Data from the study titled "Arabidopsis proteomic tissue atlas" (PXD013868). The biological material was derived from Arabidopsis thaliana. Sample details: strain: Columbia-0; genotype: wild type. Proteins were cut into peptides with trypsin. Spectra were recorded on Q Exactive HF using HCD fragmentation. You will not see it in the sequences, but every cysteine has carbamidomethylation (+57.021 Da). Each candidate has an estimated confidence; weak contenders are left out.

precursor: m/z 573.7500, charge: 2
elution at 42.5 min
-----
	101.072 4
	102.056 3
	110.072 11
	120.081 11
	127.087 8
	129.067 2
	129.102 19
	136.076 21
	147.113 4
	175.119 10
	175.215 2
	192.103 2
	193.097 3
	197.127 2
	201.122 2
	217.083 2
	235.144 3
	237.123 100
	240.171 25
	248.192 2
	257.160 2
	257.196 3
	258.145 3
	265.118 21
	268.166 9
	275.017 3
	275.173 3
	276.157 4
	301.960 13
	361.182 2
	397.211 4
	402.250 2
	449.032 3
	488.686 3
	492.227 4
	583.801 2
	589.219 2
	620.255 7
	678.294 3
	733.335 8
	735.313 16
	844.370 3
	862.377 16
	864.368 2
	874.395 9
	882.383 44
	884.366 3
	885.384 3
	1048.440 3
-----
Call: TYFGADSEEK
Conf.: 0.99
Error: -1.9 ppm
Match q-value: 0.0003
Observed mass: 1145.485 Da
Order taken from the database: T1-Y2, A5-D6, S7-E8
Assigned peaks:
237.123,a2
882.383,y8
136.076,Y immonium
265.118,b2
129.102,y1-H2O
735.313,y7
120.081,F immonium
147.113,y1
492.227,y4
101.072,int. GA-CO
276.157,y2
678.294,y6
258.145,y2-H2O
102.056,E immonium
217.083,int. SE
129.067,int. GA
864.368,y8-H2O